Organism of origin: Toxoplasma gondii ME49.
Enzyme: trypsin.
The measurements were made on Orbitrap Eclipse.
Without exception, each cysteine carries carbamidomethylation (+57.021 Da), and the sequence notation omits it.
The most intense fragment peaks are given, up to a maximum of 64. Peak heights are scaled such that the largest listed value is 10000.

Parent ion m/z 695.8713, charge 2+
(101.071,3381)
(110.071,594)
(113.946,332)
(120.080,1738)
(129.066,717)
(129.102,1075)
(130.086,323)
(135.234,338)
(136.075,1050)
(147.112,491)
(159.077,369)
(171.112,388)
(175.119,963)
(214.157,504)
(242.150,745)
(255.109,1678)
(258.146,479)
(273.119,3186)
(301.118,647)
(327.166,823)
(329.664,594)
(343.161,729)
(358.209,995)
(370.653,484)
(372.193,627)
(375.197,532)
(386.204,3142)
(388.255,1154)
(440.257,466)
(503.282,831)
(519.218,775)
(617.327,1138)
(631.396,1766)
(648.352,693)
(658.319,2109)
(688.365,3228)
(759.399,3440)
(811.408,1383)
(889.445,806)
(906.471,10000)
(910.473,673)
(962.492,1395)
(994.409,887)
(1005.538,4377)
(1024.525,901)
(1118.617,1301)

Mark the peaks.
y1: 147.112
y3: 388.255
y4: 503.282
y5: 617.327
y6: 688.365
y7: 759.399
y8: 906.471
y9: 1005.538
y10: 1118.617
b3: 273.119
b4: 386.204
y1-H2O: 129.102
y1-NH3: 130.086
y2-NH3: 258.146
y8-NH3: 889.445
b3-H2O: 255.109
a4: 358.209
int QL-CO: 214.157
int QL: 242.150
int NDL: 343.161
imm. Q: 101.071
imm. F: 120.080

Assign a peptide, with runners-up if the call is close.
GSQLVFAANDLQK (99%)

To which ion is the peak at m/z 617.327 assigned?
m/z 617.327, ion y5, the last 5 residues (NDLQK), charge 1+.

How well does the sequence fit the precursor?
Calculated m/z 695.8699 implies an error of +2.0 ppm.

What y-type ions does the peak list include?
y1, y3, y4, y5, y6, y7, y8, y9 and y10.